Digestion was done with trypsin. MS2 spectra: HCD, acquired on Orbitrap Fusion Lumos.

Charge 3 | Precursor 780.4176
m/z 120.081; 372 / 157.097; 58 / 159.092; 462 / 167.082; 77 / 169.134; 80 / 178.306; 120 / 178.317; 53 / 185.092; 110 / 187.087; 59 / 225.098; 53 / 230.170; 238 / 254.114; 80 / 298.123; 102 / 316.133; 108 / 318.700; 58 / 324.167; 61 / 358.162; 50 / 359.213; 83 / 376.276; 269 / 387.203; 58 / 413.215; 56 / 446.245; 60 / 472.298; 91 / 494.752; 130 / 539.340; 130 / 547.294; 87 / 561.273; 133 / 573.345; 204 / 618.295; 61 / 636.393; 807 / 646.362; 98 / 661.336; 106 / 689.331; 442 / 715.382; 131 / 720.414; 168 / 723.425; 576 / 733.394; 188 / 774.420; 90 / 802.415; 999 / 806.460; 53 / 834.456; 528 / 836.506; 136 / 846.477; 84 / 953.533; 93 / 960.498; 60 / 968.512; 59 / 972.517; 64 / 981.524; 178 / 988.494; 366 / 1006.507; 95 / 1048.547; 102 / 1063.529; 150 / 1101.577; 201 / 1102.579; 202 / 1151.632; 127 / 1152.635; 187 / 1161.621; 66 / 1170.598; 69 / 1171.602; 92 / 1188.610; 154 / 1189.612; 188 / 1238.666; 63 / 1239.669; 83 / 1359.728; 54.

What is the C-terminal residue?
Lysine, i.e. K.

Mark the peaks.
b6 at 802.415 | y3 at 636.393 | y4 at 723.425 | immonium W at 159.092 | b5 at 689.331 | b7 at 988.494 | y1 at 376.276 | whole tag at 230.170 | b8 isotope at 1102.579 | b8 at 1101.577 | b9 isotope at 1189.612 | b9 at 1188.610 | y5 at 836.506 | b3 at 561.273 | y2 at 539.340 | y8 at 1151.632 | int(SP) at 185.092 | int(PSM) at 316.133 | a5 at 661.336 | int(PSM-H2O) at 298.123 | b9-H2O isotope at 1171.602 | precursor-H2O³⁺ at 774.420 | y9 isotope at 1239.669 | int(SP-H2O) at 167.082 | b9-H2O at 1170.598 | y9 at 1238.666 | b4 at 618.295 | b2 at 446.245 | a7 at 960.498 | y3²⁺ at 318.700 | int(SP-CO) at 157.097 | int(WLS) at 387.203

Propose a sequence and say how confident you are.
(tmt)-SEDGAIWLSPSMLSPYK(tmt)
Estimated probability: 99%
Other candidates: none in contention
Probable co-eluting peptide: (tmt)-TDTVSLC(cam)GPVIDEIVVSHVA/3 at m/z 780.75, with y4 at 413.215 | b3 at 547.294 | b4 at 646.362 | b5 at 733.394 | b6 at 846.477 | y9 at 968.512 | b7 at 1006.507 | b8 at 1063.529